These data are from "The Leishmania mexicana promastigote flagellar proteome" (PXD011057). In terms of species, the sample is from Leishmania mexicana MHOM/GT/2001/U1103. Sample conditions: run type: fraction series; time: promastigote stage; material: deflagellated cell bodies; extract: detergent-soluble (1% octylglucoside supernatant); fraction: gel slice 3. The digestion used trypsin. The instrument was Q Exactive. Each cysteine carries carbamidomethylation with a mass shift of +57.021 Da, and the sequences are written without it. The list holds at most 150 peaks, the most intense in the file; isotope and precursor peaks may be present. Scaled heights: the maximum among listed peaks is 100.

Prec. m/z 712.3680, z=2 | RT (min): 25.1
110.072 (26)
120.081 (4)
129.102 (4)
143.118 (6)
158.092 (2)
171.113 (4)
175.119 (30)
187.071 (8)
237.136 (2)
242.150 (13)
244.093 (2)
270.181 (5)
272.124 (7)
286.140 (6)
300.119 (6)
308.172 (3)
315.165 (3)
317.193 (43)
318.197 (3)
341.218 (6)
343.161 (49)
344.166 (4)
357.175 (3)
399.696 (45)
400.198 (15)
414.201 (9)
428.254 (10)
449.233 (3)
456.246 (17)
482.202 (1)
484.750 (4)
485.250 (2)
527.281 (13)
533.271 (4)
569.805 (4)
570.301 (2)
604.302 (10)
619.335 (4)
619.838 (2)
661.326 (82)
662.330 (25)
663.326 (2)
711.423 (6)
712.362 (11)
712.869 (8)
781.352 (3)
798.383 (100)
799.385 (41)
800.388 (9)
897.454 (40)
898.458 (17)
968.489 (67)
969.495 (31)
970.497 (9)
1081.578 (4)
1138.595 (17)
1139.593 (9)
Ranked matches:
* ADVGIAVHGATDAAR - 99%
Mods: none; Elemental formula: C59H98N20O21; Calculated mass: 1422.7215 Da; Error: -0.1 ppm; Explained intensity: 92%; Bond coverage: 11 of 14; Species: Leishmania mexicana; Order taken from the database: A1-D2, T11-D12
Fragment ions: Imm-H (110.072) | internal-GI-CO (143.118) | y1-NH3+ (158.092) | internal-GI (171.113) | y1+ (175.119) | b2+ (187.071) | internal-VH (237.136) | internal-GIA (242.150) | internal-VGI (270.181) | internal-DVG (272.124) | b3+ (286.140) | internal-AVH (308.172) | a4+ (315.165) | y3+ (317.193) | y3+ 13C (318.197) | internal-VGIA (341.218) | b4+ (343.161) | b4+ 13C (344.166) | y8++ (399.696) | y8++ 13C (400.198) | y9++ (449.233) | b5+ (456.246) | y10++ (484.750) | y10++ 13C (485.250) | b6+ (527.281) | y5+ (533.271) | y12++ (569.805) | y12++ 13C (570.301) | y6+ (604.302) | y13++ (619.335) | y13++ 13C (619.838) | y7+ (661.326) | y7+ 13C (662.330) | y8-NH3+ (781.352) | y8+ (798.383) | y8+ 13C (799.385) | y8+ 13C2 (800.388) | y9+ (897.454) | y9+ 13C (898.458) | y10+ (968.489) | y10+ 13C (969.495) | y10+ 13C2 (970.497) | y11+ (1081.578) | y12+ (1138.595) | y12+ 13C (1139.593)